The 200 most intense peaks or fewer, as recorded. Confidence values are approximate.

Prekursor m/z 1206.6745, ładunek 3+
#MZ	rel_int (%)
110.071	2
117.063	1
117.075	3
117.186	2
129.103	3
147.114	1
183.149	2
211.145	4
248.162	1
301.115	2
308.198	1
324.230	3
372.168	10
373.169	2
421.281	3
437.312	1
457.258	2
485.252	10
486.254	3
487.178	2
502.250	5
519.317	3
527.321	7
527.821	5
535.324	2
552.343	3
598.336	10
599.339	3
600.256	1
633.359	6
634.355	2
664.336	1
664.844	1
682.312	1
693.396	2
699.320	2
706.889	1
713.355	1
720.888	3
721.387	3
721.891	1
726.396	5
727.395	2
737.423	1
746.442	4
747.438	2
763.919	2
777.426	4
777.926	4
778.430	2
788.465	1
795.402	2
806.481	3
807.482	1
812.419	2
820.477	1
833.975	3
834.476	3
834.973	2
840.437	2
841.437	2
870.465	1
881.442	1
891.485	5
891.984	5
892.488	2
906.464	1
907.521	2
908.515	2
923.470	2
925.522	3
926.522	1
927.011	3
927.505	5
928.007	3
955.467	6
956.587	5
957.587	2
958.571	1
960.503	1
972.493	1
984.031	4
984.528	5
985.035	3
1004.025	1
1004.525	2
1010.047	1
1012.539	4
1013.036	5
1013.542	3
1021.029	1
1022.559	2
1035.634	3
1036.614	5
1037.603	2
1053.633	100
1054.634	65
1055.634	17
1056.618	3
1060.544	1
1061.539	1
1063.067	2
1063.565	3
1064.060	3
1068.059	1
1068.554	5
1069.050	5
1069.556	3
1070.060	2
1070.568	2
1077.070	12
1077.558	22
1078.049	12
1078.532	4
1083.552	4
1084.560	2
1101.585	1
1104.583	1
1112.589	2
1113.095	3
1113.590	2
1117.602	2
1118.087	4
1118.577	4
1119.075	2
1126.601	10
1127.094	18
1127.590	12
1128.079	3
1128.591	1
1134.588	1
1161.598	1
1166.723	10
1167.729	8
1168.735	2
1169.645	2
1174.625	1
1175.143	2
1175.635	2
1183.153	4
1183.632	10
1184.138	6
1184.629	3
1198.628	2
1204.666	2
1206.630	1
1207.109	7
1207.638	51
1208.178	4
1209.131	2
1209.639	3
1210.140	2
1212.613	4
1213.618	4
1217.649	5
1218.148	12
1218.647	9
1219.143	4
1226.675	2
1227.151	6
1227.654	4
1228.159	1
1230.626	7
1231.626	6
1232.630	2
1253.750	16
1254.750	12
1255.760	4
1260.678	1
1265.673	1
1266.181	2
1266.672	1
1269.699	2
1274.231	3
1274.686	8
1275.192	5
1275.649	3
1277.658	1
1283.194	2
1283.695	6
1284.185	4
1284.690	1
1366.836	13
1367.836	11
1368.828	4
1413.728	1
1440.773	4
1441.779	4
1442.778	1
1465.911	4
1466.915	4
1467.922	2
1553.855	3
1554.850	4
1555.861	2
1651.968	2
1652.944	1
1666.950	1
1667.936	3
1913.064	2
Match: YAHLIQNDKFPIILDANGEVLSLPPIINGTLTK [0.99]
Molecular formula: C167H269N41O48
Explained intensity: 69%
Cleavages seen: 27 of 32
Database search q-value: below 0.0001
Species: Methanococcus maripaludis
Order not shown by the fragments: Y1-H3, P25-I26, G29-L31
Matched peaks:
1053.633 y10
1054.634 y10 isotope
1127.094 b20 2+ isotope
1055.634 y10 2nd isotope
1253.750 y12
1366.836 y13
1077.070 b19 2+
1127.590 b20 2+ 2nd isotope
1218.148 b22-NH3 2+
1254.750 y12 isotope
1367.836 y13 isotope
598.336 b5
485.252 b4
1166.723 y11
1126.601 b20 2+
372.168 b3
1218.647 b22-NH3 2+ isotope
1274.686 b23-NH3 2+
1167.729 y11 isotope
527.321 y10 2+
1230.626 b10
633.359 y6
955.467 b8
1231.626 b10 isotope
527.821 y10 2+ isotope
1013.036 b18 2+ isotope
891.485 b15 2+
1275.192 b23-NH3 2+ isotope
927.505 b16 2+ isotope
726.396 b6
891.984 b15 2+ isotope
984.528 b17 2+ isotope
1068.554 b19-NH3 2+
1036.614 y10-NH3
1069.050 b19-NH3 2+ isotope
1217.649 b22-H2O 2+
956.587 y9
1466.915 y14 isotope
1465.911 y14
1118.087 b20-NH3 2+
1255.760 y12 2nd isotope
1441.779 b12 isotope
746.442 y7
777.926 b13 2+ isotope
777.426 b13 2+
1554.850 b13 isotope
1213.618 b10-NH3
984.031 b17 2+
1368.828 y13 2nd isotope
1440.773 b12
1083.552 b9
211.145 int(PI)
1219.143 b22-NH3 2+ 2nd isotope
1012.539 b18 2+
1212.613 b10-H2O
1013.542 b18 2+ 2nd isotope
1553.855 b13
1069.556 b19-NH3 2+ 2nd isotope
1035.634 y10-H2O
985.035 b17 2+ 2nd isotope
599.339 b5 isotope
421.281 int(LPPI)
324.230 int(PII)
486.254 b4 isotope
552.343 int(PIILD)
834.476 b14 2+ isotope
927.011 b16 2+
129.103 y1-H2O
721.387 b12 2+ isotope
833.975 b14 2+
720.888 b12 2+
519.317 y5
928.007 b16 2+ 2nd isotope
727.395 b6 isotope
1084.560 b9 isotope
957.587 y9 isotope
183.149 int(PI-CO)
840.437 b7
834.973 b14 2+ 2nd isotope
1467.922 y14 2nd isotope
373.169 b3 isotope
1168.735 y11 2nd isotope
1232.630 b10 2nd isotope
457.258 a4
1555.861 b13 2nd isotope
778.430 b13 2+ 2nd isotope
892.488 b15 2+ 2nd isotope
1004.525 b18-NH3 2+ isotope
1117.602 b20-H2O 2+
110.071 imm. H
535.324 int(PPIIN)
747.438 y7 isotope
1283.194 b23 2+
301.115 int(DAN)
1070.060 b19-NH3 2+ 3rd isotope
1651.968 y16
841.437 b7 isotope
437.312 int(PIIL)
1174.625 b21-NH3 2+
1666.950 b14
308.198 int(LPP)
1004.025 b18-NH3 2+
1068.059 b19-H2O 2+
664.844 b11 2+ isotope
721.891 b12 2+ 2nd isotope
147.114 y1
664.336 b11 2+
1442.778 b12 2nd isotope
248.162 y2

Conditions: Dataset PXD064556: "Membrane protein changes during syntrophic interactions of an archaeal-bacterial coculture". Organisms in this study: Nitratidesulfovibrio vulgaris str. Hildenborough and Methanococcus maripaludis S2. Sample conditions: treatment: monoculture; material: whole cells; medium: CCMA medium, anaerobic, 37 °C; time: stationary phase. Digestion enzyme: trypsin. Data were collected with HCD fragmentation on Orbitrap Exploris 480.